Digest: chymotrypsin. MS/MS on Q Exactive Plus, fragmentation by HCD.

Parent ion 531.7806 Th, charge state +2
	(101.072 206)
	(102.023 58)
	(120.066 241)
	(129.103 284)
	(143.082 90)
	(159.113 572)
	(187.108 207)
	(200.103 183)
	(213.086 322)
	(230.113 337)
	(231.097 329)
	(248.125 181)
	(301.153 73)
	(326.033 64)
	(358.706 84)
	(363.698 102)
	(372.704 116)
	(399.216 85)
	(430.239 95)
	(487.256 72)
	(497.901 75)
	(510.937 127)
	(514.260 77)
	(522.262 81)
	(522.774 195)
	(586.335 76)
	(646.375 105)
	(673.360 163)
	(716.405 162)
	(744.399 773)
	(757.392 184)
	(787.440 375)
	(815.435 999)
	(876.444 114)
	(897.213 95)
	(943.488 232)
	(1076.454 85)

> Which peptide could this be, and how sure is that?
- SVSRVGSAAQT (high)

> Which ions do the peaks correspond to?
120.066: y1; 248.125: y2; 876.444: y9; 187.108: b2; 430.239: b4; 586.335: b6; 673.360: b7; 744.399: b8; 372.704: b8^2; 815.435: b9; 943.488: b10; 230.113: y2-H2O; 231.097: y2-NH3; 301.153: y3-H2O; 363.698: b8-H2O^2; 399.216: b9-H2O^2; 159.113: a2; 716.405: a8; 787.440: a9; 522.774: parent-H2O^2; 143.082: int. AA; 200.103: int. AQ; 101.072: imm. Q

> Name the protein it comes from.
ATP synthase F(1) complex subunit alpha, mitochondrial (ATP5F1A, P25705), residues 413 to 423.

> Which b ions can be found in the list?
b2, b4, b6, b7, b8, b9 and b10.

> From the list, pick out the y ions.
y1, y2 and y9.